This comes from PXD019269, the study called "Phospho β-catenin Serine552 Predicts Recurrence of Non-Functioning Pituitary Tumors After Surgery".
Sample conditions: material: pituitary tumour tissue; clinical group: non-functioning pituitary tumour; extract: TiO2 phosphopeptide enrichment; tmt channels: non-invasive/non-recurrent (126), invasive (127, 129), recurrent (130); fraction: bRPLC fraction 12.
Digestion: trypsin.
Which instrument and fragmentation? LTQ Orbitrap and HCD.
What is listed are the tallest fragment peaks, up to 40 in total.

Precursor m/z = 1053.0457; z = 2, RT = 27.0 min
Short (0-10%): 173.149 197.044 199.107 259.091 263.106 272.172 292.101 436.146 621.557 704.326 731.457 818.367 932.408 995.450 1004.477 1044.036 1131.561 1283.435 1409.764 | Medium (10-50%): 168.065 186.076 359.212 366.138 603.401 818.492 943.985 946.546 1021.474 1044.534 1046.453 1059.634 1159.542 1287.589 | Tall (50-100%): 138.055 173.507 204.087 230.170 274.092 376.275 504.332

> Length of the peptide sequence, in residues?
Residue count: 14.

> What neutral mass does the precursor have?
2104.077 Da [(m/z − 1.00728) × 2].

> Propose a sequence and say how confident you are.
(+229.16)-Q(+0.98)SEENNNLQSQVQK(+229.16)
Conf.: 99%

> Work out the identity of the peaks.
230.170,cleaved tag
359.212,b(1)
376.275,y(1)
504.332,y(2)
603.401,y(3)
704.326,b(4)
731.457,y(4)
818.367,b(5)
818.492,y(5)
932.408,b(6)
946.546,y(6)
1044.036,precursor-H2O 2+
1044.534,precursor-NH3 2+
1046.453,b(7)
1059.634,y(7)
1159.542,b(8)
1287.589,b(9)